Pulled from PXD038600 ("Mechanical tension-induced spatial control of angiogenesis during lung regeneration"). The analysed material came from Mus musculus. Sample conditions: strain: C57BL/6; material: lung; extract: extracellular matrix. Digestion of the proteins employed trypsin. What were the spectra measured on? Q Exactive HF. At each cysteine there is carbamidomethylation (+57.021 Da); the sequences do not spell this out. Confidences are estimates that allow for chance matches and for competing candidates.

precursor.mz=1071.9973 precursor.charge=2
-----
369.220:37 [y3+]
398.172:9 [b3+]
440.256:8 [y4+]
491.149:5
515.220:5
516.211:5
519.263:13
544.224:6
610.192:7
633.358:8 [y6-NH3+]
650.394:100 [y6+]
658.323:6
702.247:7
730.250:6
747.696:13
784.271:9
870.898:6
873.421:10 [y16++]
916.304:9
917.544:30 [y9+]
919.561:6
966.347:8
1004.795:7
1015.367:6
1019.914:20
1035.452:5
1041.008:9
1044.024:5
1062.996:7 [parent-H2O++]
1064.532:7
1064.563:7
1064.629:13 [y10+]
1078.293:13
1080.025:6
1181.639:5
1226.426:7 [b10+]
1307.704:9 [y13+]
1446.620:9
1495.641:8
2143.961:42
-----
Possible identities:
1. YFSYDCGADFPGIPLAPPR - 90%
Modifications: only the fixed ones
Theoretical neutral mass: 2141.9881 Da
Explained intensity: 48%
From protein: Laminin subunit beta-2 (Lamb2, Q61292)
Position in protein: 180-198
Organism: Mus musculus
Observed mass: 2141.980 Da
Stretches of unproven order: Y1-S3, Y4-C6, G7-D9, P11-I13, P14-L15, P17-R19